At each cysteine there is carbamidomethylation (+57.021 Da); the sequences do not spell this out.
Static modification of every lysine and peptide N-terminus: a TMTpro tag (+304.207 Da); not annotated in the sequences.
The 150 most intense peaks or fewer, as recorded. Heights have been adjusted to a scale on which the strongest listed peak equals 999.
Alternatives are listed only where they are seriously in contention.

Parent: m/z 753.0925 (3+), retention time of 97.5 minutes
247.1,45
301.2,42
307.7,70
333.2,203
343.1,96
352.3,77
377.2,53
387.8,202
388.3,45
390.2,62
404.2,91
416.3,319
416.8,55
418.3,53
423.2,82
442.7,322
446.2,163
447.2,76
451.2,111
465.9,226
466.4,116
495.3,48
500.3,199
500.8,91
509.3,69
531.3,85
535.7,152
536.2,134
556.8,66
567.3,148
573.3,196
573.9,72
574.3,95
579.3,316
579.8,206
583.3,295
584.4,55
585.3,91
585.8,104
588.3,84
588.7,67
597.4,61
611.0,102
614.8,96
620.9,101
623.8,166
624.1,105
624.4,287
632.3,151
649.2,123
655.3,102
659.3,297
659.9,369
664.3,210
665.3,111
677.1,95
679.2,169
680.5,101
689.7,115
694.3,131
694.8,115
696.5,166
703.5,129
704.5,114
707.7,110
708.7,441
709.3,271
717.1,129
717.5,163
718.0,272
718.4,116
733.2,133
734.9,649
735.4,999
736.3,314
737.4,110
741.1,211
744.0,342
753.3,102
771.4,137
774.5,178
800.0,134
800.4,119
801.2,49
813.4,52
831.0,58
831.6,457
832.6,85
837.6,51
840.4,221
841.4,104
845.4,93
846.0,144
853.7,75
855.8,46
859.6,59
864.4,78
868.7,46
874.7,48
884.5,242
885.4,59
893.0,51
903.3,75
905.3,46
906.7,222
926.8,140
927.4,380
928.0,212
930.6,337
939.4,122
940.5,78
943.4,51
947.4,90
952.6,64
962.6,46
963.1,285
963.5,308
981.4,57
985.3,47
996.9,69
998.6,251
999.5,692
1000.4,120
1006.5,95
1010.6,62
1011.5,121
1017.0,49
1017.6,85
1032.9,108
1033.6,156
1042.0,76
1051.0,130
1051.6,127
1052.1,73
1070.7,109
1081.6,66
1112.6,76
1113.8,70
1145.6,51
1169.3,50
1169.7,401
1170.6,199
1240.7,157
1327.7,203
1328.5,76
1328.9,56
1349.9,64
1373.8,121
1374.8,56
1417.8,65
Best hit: IITAAGVSAGIDMGLHLASR
Estimated probability: 0.99
Next best: -
Elemental formula: C92[13C]7H170N26[15N]2O29S; Share of listed intensity explained: 33%; Bonds covered: 17 of 19; Protein match: ThiJ/PfpI family protein (KY5_0869, A0A291Q318); Residues: 200-219; Taxon: Streptomyces formicae; Observed mass: 2256.256 Da; Order not shown by the fragments: T3-A4, S19-R20
Identified fragments: 333.2 is y3+, 377.2 is y7++, 416.3 is b6++, 418.3 is b1+, 442.7 is y8++, 446.2 is y4+, 531.3 is b2+, 556.8 is y10++, 573.3 is b10++, 583.3 is y5+, 584.4 is y5+ isotope, 585.8 is y11++, 620.9 is y12++ or b11-H2O++, 664.3 is y13++, 696.5 is y6+, 703.5 is b4+, 744.0 is b13-H2O++, 774.5 is b5+, 831.6 is b6+, 832.6 is b6+ isotope, 884.5 is y8+, 885.4 is y8+ isotope, 906.7 is b16++, 930.6 is b7+, 963.5 is b17++, 998.6 is b18++, 999.5 is y9+, 1000.4 is y9+ isotope, 1017.6 is b8+, 1070.7 is b9-H2O+, 1112.6 is y10+, 1145.6 is b10+, 1169.7 is y11+, 1170.6 is y11+ isotope, 1240.7 is y12+, 1327.7 is y13+, 1328.5 is y13+ isotope, 1373.8 is b12+, 1374.8 is b12+ isotope

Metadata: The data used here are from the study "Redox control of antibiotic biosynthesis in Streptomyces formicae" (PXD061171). Sample origin: Streptomyces formicae. The sample: material: whole-cell biomass; medium: SFM agar; time: 5 days growth. Protease for the digest: trypsin. Tandem mass spectra were obtained on Orbitrap Eclipse by means of CID fragmentation. The fragment scans are low resolution (about ±0.5 m/z).